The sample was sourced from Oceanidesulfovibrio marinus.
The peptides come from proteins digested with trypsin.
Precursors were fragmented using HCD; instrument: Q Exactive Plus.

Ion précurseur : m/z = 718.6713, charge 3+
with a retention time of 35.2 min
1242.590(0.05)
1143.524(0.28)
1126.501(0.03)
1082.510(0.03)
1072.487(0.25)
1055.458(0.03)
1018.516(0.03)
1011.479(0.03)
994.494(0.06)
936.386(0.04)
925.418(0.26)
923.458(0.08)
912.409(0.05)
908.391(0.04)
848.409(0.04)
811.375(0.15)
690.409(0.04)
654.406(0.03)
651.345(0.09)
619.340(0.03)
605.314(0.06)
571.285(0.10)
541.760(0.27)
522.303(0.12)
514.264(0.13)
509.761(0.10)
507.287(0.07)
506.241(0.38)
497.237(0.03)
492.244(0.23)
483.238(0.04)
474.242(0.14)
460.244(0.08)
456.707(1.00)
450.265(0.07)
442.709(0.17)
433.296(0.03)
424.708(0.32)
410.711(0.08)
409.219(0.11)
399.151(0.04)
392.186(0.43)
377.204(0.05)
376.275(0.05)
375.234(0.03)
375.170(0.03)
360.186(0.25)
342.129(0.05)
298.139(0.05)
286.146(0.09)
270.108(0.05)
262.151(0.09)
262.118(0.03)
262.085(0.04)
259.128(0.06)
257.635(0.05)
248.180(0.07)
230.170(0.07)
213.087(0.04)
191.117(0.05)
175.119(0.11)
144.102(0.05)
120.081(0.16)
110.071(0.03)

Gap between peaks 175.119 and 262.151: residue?
The gap equals 87.032 and corresponds to serine (S), which has a residue mass of 87.032.

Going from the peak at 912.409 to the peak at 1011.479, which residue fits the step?
The two peaks differ by 99.070; this matches valine (V), residue mass 99.068.

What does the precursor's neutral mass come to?
Result 2152.992 Da; calc: (m/z − 1.00728) × 3.

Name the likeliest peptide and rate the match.
1. [TMT6plex]-M[Oxidation]HGPDEVAFNC[Carbamidomethyl]ELFSR (prob. 99%)

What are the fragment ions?
175.119	y1
262.151	y2
409.219	y3
522.303	y4
651.345	y5
811.375	y6
925.418	y7
1072.487	y8
1143.524	y9
1242.590	y10
377.204	b1
514.264	b2
257.635	b2²⁺
571.285	b3
286.146	b3²⁺
392.186	b5²⁺
912.409	b6
456.707	b6²⁺
1011.479	b7
506.241	b7²⁺
1082.510	b8
541.760	b8²⁺
908.391	y7-NH3
1055.458	y8-NH3
1126.501	y9-NH3
450.265	b2-CH4SO
507.287	b3-CH4SO
848.409	b6-CH4SO
497.237	b7-H2O²⁺
1018.516	b8-CH4SO
213.087	PD internal
262.118	FN internal
270.108	GPD internal
342.129	PDE internal
399.151	GPDE internal
110.071	imm(H)
120.081	imm(F)
230.170	whole tag

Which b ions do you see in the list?
b1, b2, b3, b5, b6, b7 and b8.

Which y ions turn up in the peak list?
y1, y2, y3, y4, y5, y6, y7, y8, y9 and y10.

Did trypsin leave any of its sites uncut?
Count: 0.